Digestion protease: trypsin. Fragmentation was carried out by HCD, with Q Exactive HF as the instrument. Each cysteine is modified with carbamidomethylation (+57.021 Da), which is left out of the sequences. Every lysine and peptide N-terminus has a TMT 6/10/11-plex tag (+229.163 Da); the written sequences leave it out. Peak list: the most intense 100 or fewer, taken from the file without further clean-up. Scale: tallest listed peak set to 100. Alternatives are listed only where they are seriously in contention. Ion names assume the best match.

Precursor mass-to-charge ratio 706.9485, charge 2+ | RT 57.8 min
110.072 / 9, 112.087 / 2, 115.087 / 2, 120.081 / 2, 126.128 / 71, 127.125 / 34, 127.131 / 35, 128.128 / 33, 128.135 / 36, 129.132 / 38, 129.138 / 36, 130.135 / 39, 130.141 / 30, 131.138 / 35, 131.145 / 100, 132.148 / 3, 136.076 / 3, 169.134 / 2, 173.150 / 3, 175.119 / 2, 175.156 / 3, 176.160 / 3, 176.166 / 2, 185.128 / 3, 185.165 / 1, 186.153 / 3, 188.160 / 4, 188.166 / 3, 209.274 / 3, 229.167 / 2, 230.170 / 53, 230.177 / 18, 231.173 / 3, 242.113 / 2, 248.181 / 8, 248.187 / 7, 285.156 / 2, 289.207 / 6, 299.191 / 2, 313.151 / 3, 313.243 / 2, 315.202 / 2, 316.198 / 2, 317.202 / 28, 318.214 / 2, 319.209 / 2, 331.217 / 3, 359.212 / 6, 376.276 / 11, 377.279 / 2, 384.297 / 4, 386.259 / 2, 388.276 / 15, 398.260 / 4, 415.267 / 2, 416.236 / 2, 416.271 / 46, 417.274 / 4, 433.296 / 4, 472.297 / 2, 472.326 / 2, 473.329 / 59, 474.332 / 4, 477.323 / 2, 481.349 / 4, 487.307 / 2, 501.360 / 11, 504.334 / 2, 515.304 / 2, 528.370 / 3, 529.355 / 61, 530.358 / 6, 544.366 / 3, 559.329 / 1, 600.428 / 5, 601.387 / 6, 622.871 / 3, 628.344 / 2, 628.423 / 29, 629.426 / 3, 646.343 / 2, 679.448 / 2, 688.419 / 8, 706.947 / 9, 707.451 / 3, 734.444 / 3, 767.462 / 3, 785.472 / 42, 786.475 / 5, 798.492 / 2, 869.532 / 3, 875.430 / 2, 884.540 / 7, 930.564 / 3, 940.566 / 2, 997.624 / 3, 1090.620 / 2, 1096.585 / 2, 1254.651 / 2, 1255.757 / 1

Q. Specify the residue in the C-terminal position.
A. It is lysine (K).

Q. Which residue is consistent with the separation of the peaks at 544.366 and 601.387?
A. A residue mass of 57.021, that of glycine (G), matches the observed gap of 57.021.

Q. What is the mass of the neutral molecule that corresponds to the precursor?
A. The expression (m/z − 1.00728) × 2 evaluates to 1411.882 Da.

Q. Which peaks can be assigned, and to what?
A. y1 (376.276), y2 (473.329), y3 (544.366), y4 (601.387), y5 (688.419), y6 (785.472), y7 (884.540), y8 (997.624), b1 (317.202), b2 (416.271), b3 (529.355), b4 (628.423), b7 (869.532), b8 (940.566), y6-H2O (767.462), b2-H2O (398.260), a1 (289.207), a2 (388.276), a3 (501.360), a4 (600.428), precursor(2+) (706.947), internal-PSG (242.113), internal-PSGA (313.151), tag ion (230.170), reporter ion (126.128), reporter ion (127.125), reporter ion (127.131), reporter ion (128.128), reporter ion (128.135), reporter ion (129.132), reporter ion (129.138), reporter ion (130.135), reporter ion (130.141), reporter ion (131.138), reporter ion (131.145), reporter ion isotope (132.148), tag ion isotope (231.173), y1 isotope (377.279), b2 isotope (417.274), y2 isotope (474.332), b3 isotope (530.358), b4 isotope (629.426), precursor(2+) isotope (707.451), y6 isotope (786.475)

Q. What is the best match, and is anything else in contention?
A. SVIVPSGAPK [0.99]

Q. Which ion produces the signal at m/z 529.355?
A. The peak at m/z 529.355 comes from b3, that is, the first 3 residues (SVI), charge 1+.